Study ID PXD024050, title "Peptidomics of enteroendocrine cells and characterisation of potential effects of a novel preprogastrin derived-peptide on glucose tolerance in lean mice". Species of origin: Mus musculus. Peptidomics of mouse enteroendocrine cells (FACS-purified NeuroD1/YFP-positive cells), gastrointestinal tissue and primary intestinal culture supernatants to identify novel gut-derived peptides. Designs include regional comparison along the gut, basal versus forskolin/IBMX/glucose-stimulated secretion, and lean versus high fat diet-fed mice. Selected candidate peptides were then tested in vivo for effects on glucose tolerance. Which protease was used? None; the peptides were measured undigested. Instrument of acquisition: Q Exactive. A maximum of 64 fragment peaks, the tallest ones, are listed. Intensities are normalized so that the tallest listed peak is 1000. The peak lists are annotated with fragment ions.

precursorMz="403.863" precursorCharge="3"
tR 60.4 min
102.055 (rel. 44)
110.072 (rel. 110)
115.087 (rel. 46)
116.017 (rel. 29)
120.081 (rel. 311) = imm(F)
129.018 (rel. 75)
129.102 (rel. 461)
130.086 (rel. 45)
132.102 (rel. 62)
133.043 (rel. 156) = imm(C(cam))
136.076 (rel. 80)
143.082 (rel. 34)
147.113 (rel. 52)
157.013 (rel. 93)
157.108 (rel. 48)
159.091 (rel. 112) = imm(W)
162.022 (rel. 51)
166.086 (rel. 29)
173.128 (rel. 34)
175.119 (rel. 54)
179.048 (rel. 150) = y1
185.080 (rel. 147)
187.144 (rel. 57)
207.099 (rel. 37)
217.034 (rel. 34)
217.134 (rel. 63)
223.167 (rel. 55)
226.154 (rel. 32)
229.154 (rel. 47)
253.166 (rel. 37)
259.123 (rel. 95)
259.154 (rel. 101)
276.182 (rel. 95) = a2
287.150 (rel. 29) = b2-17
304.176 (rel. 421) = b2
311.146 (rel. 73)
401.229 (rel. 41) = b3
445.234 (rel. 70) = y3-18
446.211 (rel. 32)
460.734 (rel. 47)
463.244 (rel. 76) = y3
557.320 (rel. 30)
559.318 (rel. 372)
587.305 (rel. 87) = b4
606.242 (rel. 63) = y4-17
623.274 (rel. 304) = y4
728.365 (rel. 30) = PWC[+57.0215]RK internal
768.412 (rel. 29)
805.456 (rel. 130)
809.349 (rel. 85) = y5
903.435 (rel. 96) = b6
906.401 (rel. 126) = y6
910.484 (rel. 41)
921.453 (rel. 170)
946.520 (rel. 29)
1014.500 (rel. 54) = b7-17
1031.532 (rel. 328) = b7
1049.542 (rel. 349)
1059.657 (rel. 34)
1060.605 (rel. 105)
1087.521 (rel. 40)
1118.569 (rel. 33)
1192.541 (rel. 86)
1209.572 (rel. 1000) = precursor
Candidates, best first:
* RFPWC[+57.0215]RKC[+57.0215]: high
PTMs: carbamidomethylation on C5 and carbamidomethylation on C8
Molecular formula: C53H80N18O11S2
Monoisotopic mass: 1208.5695 Da
Explained intensity: 50%
Cleavages seen: 6 of 7
Precursor neutral mass: 1208.567 Da